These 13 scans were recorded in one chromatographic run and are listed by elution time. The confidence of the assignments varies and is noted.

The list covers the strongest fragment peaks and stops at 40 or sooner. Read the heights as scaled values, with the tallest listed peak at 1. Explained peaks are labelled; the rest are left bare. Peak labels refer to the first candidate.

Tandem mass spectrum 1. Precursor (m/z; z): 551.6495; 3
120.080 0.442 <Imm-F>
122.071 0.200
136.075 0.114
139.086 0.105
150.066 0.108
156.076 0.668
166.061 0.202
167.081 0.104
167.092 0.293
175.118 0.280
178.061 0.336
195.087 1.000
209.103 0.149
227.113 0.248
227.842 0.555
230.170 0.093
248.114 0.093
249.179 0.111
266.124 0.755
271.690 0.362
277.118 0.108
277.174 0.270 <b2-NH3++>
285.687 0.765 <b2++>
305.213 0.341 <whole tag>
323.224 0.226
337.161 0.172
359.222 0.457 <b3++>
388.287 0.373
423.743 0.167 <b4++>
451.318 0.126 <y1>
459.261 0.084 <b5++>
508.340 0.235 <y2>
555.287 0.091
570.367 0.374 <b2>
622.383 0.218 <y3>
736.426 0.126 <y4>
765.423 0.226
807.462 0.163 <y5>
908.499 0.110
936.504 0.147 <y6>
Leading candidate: (tmtpro)-KHFEANNGK(tmtpro)
Confidence: 70%
Alternatives: K(tmtpro)HFEANNGK(tmtpro) (25%)

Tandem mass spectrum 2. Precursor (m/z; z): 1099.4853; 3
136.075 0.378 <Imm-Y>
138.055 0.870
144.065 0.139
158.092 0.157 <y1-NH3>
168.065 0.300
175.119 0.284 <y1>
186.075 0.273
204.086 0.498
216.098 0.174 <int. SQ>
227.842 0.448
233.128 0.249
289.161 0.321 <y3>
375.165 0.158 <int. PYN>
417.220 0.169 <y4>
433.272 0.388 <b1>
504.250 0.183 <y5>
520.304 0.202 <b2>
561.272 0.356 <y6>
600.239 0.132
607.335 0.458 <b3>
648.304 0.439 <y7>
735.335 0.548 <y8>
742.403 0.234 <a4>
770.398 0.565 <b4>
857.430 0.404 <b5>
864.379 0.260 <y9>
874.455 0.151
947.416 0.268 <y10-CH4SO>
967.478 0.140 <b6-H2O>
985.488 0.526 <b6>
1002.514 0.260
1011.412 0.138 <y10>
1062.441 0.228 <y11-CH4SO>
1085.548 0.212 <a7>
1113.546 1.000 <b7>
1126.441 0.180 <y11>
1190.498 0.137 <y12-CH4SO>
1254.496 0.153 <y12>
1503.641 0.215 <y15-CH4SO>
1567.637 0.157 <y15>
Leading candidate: (tmtpro)-QSSYSQQPYNNQGQQQN(deam)M(ox)ESSGSQGGR
Confidence: 99%
Precursor mass error: -0.5 ppm

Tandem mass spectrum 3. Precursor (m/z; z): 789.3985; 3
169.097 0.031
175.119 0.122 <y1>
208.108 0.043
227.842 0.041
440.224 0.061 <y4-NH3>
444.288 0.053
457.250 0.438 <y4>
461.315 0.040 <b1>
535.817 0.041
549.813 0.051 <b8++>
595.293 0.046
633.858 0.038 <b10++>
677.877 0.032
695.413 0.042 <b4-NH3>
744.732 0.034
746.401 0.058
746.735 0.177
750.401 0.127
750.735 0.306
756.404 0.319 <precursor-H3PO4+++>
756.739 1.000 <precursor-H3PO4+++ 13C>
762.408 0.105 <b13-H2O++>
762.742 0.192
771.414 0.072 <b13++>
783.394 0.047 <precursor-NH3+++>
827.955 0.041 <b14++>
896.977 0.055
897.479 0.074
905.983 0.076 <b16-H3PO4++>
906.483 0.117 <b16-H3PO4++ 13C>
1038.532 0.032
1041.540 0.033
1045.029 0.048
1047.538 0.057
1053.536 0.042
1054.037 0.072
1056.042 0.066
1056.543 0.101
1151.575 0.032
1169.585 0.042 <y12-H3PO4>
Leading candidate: (tmtpro)-RPPGPTTSPASTSLSS(ph)PGQR selected as M+1
Confidence: 80%

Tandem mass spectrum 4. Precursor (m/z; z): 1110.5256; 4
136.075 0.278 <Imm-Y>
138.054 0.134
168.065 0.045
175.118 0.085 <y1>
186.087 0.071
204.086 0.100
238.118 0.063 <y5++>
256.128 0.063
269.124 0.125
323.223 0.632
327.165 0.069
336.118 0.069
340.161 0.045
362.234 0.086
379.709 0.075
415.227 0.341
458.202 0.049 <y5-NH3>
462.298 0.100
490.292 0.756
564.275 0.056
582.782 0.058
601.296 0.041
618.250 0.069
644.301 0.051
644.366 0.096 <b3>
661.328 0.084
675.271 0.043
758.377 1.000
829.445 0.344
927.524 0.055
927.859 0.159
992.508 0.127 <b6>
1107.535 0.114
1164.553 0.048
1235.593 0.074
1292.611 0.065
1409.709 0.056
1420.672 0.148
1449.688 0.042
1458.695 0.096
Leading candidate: (tmtpro)-THTFNSGEARPGDRHRGC(cam)HARPGTDLAHLLPY(ph)GGADR selected as M+2
Confidence: 25%
Alternatives: (tmtpro)-THTFNSGEARPGDRHRGC(cam)HARPGT(ph)DLAHLLPYGGADR selected as M+2 (25%)

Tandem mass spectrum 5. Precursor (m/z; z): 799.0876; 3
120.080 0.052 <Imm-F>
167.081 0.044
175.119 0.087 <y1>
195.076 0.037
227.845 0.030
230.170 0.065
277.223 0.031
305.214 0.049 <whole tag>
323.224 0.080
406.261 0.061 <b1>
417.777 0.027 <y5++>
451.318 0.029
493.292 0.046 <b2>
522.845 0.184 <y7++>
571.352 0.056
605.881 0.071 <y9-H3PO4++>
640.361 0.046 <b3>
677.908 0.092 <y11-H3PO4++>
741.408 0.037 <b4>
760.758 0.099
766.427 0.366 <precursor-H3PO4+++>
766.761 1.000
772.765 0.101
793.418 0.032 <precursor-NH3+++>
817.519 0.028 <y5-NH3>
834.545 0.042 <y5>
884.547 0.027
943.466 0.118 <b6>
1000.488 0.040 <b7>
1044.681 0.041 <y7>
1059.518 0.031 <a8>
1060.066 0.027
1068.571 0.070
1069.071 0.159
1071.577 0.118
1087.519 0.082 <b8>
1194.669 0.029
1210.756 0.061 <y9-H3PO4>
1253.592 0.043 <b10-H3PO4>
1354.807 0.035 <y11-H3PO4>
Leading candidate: (tmtpro)-TSFTSDGSPS(ph)PLGGIK(tmtpro)R
Confidence: 99%
Precursor mass error: -1.3 ppm
Cleavage: one end was not made by the enzyme

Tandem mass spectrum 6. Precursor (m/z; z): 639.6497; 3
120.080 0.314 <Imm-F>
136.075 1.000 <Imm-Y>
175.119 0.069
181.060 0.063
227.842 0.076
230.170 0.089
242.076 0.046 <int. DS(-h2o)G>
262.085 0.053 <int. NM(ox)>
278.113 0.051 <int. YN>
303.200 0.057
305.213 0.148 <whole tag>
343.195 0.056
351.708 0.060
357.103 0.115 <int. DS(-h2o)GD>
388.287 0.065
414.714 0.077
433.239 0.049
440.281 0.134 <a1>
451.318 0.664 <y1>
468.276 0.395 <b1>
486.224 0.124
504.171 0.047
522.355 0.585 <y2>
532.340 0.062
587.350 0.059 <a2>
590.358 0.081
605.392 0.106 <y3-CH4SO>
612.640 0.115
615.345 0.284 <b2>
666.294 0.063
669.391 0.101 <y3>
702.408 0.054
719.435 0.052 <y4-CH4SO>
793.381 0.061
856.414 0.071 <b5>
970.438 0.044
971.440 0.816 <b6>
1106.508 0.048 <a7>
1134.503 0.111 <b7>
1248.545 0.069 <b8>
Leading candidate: (tmtpro)-YFDS(-h2o)GDYNM(ox)AK(tmtpro)
Confidence: 60%
Alternatives: (tmtpro)-YFD(-h2o)SGDYNM(ox)AK(tmtpro) (15%); (tmtpro)-YFDSGD(-h2o)YNM(ox)AK(tmtpro) (10%)

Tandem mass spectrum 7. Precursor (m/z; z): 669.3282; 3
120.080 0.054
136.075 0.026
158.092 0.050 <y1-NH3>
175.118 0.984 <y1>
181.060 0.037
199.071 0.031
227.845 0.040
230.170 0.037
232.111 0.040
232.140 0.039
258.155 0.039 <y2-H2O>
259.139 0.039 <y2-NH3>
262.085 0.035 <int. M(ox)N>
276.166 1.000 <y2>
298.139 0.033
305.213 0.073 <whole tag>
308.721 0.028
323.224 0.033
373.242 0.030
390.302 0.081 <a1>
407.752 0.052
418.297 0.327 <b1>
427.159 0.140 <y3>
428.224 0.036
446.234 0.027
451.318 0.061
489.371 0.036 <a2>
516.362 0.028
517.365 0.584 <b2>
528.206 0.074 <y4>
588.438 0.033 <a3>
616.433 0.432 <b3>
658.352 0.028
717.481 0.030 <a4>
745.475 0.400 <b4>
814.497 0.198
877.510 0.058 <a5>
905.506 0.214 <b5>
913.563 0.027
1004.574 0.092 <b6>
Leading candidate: (tmtpro)-LVVEC(cam)VM(ox)NNVTC(triox)TR
Confidence: 90%
Precursor mass error: +1.2 ppm

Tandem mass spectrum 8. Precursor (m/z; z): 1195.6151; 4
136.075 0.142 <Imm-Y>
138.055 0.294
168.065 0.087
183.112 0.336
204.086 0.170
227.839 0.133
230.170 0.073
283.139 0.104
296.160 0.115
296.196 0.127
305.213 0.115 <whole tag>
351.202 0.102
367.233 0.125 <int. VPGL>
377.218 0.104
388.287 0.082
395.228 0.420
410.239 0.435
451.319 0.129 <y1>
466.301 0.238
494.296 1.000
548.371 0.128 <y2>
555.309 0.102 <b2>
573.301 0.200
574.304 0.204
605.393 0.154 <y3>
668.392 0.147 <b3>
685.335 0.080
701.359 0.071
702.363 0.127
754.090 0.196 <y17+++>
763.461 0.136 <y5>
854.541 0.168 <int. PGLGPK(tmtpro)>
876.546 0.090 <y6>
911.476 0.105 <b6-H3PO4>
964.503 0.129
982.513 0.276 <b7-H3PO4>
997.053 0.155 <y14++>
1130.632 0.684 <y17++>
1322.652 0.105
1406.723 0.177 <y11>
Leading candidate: (tmtpro)-SYLS(ph)SSAPSSSPAGLDGSQQGAVPGLGPK(tmtpro)PGC(cam)TDLGTGPK(tmtpro) selected as M+1
Confidence: 25%
Alternatives: (tmtpro)-SYLSS(ph)SAPSSSPAGLDGSQQGAVPGLGPK(tmtpro)PGC(cam)TDLGTGPK(tmtpro) selected as M+1 (25%); (tmtpro)-SYLSSS(ph)APSSSPAGLDGSQQGAVPGLGPK(tmtpro)PGC(cam)TDLGTGPK(tmtpro) selected as M+1 (20%); (tmtpro)-SYLSSSAPSSS(ph)PAGLDGSQQGAVPGLGPK(tmtpro)PGC(cam)TDLGTGPK(tmtpro) selected as M+1 (10%)

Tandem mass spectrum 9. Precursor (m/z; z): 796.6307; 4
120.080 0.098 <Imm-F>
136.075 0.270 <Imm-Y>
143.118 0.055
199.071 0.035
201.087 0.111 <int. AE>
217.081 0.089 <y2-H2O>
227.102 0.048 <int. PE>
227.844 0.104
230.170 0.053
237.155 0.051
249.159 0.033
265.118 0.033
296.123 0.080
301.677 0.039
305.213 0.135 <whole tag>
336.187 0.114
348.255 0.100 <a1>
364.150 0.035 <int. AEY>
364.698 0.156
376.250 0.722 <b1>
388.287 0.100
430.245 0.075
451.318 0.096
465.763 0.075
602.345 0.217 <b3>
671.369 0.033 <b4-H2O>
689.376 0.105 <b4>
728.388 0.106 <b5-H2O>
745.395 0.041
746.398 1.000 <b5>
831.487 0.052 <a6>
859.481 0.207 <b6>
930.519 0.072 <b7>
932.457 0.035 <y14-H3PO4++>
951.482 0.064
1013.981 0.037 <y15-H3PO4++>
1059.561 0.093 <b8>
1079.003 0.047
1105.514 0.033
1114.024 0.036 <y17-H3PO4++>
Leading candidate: (tmtpro)-APESGLAEYLFDK(tmtpro)HTLGDS(ph)DNES
Confidence: 50%
Alternatives: (tmtpro)-APESGLAEYLFDK(tmtpro)HTLGDSDNES(ph) (25%); (tmtpro)-APESGLAEYLFDK(tmtpro)HT(ph)LGDSDNES (15%)

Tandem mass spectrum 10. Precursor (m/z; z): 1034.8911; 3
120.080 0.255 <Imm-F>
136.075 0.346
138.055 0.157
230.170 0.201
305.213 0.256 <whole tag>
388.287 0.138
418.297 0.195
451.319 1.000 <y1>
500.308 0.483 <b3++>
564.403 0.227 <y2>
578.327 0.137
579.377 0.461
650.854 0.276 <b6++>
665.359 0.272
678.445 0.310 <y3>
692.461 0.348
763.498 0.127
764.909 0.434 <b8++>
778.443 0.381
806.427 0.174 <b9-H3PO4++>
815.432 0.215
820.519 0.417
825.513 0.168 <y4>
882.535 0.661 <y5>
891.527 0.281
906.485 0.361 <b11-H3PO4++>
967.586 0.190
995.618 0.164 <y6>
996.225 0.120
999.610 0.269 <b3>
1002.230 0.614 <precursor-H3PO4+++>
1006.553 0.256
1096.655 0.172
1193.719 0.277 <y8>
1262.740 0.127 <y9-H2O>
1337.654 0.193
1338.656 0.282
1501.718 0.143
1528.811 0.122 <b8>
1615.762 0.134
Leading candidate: (tmtpro)-K(tmtpro)FN(deam)GEDIDT(ph)ISPTLGFNIK(tmtpro)
Confidence: 90%
Precursor mass error: +0.2 ppm

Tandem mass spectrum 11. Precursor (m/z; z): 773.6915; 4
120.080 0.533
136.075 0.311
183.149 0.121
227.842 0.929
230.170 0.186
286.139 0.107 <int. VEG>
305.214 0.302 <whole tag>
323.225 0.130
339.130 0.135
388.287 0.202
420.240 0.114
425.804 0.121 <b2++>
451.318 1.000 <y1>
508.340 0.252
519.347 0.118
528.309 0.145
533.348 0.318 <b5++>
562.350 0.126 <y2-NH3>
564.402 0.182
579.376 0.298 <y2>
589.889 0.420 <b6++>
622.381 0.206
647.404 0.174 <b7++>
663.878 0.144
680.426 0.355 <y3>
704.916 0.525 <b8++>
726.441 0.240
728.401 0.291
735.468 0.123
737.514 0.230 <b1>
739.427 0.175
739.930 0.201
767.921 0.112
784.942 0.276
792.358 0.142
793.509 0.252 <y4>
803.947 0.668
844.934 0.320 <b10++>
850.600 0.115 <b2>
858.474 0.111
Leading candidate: (tmtpro)-K(tmtpro)LGGTIDDC(triox)ELVEGLVLTQK(tmtpro)
Confidence: 85%
Precursor mass error: +2.1 ppm

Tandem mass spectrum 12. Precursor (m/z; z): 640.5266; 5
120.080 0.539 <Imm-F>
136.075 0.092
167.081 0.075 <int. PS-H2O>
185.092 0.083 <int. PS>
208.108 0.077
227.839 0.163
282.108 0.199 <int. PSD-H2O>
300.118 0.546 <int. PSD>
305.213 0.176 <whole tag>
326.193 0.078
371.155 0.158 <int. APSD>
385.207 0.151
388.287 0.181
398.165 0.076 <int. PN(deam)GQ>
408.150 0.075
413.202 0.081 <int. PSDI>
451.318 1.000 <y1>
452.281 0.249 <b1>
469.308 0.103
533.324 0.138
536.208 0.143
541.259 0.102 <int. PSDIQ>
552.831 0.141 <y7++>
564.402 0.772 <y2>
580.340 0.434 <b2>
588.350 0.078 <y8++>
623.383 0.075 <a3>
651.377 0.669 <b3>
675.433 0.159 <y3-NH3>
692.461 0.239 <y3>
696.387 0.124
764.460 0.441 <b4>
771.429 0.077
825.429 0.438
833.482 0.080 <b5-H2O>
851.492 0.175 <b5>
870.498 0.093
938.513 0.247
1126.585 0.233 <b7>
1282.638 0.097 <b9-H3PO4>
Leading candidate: (tmtpro)-FQALSM(ox)QSS(ph)PN(deam)GQFVAPSDIQLK(tmtpro)
Confidence: 85%
Precursor mass error: +0.0 ppm

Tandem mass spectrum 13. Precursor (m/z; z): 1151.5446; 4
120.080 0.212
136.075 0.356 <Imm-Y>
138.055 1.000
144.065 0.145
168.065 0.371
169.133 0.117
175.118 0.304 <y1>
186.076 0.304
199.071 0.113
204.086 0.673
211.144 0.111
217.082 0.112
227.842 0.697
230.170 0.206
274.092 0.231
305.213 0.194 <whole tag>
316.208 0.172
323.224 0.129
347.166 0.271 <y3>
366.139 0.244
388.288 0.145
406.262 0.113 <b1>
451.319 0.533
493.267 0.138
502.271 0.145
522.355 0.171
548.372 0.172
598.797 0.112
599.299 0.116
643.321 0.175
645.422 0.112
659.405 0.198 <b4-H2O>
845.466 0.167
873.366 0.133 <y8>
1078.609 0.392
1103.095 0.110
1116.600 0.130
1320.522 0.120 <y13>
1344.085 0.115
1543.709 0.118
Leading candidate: (tmtpro)-TISAQDT(ph)LAYATALLNEK(tmtpro)EQSGSSNGSESSPANEN(deam)GDR selected as M+1
Confidence: 55%

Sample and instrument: The biological material was derived from Homo sapiens. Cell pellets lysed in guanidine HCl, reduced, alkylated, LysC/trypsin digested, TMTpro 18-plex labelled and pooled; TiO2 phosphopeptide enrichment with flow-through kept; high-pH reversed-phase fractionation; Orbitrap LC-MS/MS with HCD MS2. The sample: method: TMTpro 18-plex, Orbitrap HCD MS2. The digest was prepared with trypsin. Fragmentation was carried out by HCD.